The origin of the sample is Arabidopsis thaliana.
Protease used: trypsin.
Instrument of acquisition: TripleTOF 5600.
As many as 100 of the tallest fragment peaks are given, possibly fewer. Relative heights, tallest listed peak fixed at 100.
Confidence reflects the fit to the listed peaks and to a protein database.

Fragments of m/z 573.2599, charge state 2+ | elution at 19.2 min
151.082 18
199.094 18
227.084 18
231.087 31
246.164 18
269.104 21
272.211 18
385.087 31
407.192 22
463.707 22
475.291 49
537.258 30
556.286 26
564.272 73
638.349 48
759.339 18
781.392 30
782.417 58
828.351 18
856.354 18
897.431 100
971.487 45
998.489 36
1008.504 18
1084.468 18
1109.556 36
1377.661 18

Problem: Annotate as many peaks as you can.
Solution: 475.291 is y4 | 638.349 is y5 +Y | 782.417 is y7 +GS | 897.431 is y8 +D | 998.489 is y9 +T

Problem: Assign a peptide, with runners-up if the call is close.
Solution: M[+15.9949]TDGSYVQTK
How sure: 0.99

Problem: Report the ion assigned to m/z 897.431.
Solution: At m/z 897.431: y8, corresponding to the last 8 residues (DGSYVQTK), charge 1+.

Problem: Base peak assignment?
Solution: m/z 897.431 = y8; the last 8 residues (DGSYVQTK), charge 1+.